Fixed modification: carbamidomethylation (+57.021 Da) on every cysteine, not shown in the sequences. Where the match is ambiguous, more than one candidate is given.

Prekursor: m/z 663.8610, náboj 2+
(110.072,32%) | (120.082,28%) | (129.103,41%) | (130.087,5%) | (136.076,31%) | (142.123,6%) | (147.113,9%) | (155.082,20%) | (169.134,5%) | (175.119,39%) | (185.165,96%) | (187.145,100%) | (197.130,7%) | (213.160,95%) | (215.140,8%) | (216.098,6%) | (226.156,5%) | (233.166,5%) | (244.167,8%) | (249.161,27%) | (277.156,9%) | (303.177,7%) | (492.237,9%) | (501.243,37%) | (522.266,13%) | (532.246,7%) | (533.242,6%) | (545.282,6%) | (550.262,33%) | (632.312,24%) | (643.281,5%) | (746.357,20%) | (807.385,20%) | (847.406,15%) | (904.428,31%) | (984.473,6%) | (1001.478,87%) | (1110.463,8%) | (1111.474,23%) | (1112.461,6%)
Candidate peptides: {"VILPGTNSQNQR": "near certain, 99%"}
Mods: none; Formula: C55H95N19O19; Observed mass: 1325.707 Da
Annotation: 175.12 [y1]; 303.18 [y2]; 545.28 [y4]; 632.31 [y5]; 746.36 [y6]; 847.41 [y7]; 904.43 [y8]; 1001.48 [y9]; 501.24 [y9^2]; 213.16 [b2]; 492.24 [y9-H2O^2]; 185.17 [a2]; 155.08 [int PG]; 216.10 [int TN]

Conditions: This one is from Homo sapiens. How were the ions fragmented? By HCD.